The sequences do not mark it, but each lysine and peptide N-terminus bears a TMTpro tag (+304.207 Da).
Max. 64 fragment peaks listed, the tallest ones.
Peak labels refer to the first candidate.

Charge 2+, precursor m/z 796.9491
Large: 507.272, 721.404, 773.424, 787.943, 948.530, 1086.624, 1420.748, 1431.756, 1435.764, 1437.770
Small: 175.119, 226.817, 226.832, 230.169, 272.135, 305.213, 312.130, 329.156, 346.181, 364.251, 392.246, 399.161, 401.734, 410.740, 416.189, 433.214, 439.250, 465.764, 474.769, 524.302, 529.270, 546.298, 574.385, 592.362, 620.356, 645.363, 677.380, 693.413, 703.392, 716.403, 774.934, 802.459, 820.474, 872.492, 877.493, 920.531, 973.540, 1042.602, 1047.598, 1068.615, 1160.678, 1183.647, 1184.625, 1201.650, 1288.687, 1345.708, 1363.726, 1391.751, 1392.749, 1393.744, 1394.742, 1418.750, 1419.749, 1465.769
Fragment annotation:
y1 +R: 175.12
y3 +GN: 346.18
y4 +S: 433.21
y5 +L: 546.30
y6 +V: 645.36
y7 +A: 716.40
y8 +G: 773.42
y9 +V: 872.49
y10 +T: 973.54
y11 +L: 1086.62
y12 +D: 1201.65
b1 +S: 392.25
b2 +D: 507.27
b3 +L: 620.36
b4 +T: 721.40
b5 +V: 820.47
b6 +G: 877.49
b7 +A: 948.53
b8 +V: 1047.60
b9 +L: 1160.68
y2-NH3: 272.14
y3-NH3: 329.16
y4-NH3: 416.19
y5-NH3: 529.27
y11-H2O: 1068.62
y12-H2O: 1183.65
y12-NH3: 1184.63
b4-H2O: 703.39
b5-H2O: 802.46
a1: 364.25
a3: 592.36
a4: 693.41
a7: 920.53
parent-H2O²⁺: 787.94
cleaved tag: 305.21
Putative IDs: {"SDLTVGAVLSGNR": "confident, 99%"}
Modifications: only the fixed ones
Molecular formula: C61[13C]7H118N18[15N]2O23
Theoretical neutral mass: 1591.8854 Da
Bond coverage: 11 of 12
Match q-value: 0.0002
Neutral mass: 1591.884 Da
Residues the ladder does not order: G11-N12

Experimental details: The protease used was trypsin. These spectra were measured on Orbitrap Fusion Lumos.